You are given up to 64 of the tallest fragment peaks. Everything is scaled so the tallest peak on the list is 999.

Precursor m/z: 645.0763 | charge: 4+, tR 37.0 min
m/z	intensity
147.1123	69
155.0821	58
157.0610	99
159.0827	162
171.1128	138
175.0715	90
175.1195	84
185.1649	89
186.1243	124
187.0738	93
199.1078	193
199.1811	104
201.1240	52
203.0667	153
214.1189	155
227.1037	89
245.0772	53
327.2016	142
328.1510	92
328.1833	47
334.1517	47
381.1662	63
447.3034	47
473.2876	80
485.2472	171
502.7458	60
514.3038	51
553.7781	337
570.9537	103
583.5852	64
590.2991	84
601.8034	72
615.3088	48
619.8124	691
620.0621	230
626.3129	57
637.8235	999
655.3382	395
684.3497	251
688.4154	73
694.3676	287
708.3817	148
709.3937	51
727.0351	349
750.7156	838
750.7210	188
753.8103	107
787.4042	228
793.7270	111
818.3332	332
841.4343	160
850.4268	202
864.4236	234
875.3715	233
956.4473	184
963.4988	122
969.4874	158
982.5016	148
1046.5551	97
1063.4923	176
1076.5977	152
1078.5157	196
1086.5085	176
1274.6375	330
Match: TPEAGASPVGHWIPAHVD(-18.01)HYGLGAR
Assignment confidence: 0.85
Other candidates: something unlisted [0.15]
Explained intensity: 58% | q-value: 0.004 | Stretches of unproven order: G5-A6, P8-G10, P14-A15, V17-Y20, G21-A24
Ions assigned: 637.82 y12(2+) | 750.72 y22(3+) | 619.81 y24(4+) | 655.34 y18(3+) | 727.04 y21(3+) | 553.78 y10(2+) | 1274.64 y12 | 694.37 y13(2+) | 684.35 y19(3+) | 620.06 y24(4+)+i | 787.40 y14(2+) | 199.11 b2 | 485.25 y9(2+) | 969.49 y9 | 982.50 y18(2+) | 171.11 a2 | 793.73 y23(3+) | 570.95 y15(3+) | 328.15 b3 | 227.10 internal PE | 175.12 y1 | 473.29 y5 | 381.17 internal GHW | 502.75 b11(2+) | 334.15 internal HVD(-18.01)

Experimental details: Taxonomy: Arabidopsis thaliana. Proteolytic enzyme: trypsin.